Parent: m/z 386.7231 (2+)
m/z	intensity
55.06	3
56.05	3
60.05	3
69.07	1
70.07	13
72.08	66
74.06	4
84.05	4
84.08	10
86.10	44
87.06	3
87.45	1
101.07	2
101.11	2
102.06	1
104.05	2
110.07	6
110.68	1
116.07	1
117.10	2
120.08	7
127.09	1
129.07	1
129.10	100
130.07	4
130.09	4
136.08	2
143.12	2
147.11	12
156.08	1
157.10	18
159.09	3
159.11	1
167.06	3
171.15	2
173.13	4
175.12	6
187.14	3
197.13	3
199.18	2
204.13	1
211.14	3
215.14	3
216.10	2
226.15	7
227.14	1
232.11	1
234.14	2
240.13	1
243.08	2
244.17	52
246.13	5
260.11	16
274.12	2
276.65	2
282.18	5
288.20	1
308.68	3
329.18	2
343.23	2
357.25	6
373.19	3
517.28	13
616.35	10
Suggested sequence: GVVC[Carbamidomethyl]IPK - secure, 99%
Modified residues: carbamidomethylation on C4
Elemental formula: C34H61N9O9S
Calculated mass: 771.4313 Da
Mass error: +0.5 ppm
Share of listed intensity explained: 78%
Backbone bonds with an ion: 5 of 6
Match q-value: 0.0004
Taxon: Dicentrarchus labrax
Observed mass: 771.432 Da
Explained peaks:
70.07 → imm(P)
72.08 → imm(V)
84.08 → imm(K-NH3)
86.10 → imm(L/I)
101.11 → imm(K)
129.10 → a2+
130.09 → y1-NH3+
147.11 → y1+
157.10 → b2+
211.14 → int IP
226.15 → y2-H2O+
227.14 → y2-NH3+
232.11 → int VC[Carbamidomethyl]-CO
244.17 → y2+
246.13 → int C[Carbamidomethyl]I-CO
260.11 → int VC[Carbamidomethyl]
274.12 → int C[Carbamidomethyl]I
308.68 → y5++
357.25 → y3+
373.19 → int VC[Carbamidomethyl]I
517.28 → y4+
616.35 → y5+

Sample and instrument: The sample was sourced from Dicentrarchus labrax. Recorded for this sample: material: liver; time: 85 days of feeding. The protein sample was treated with trypsin for digestion. The instrument used was Q Exactive.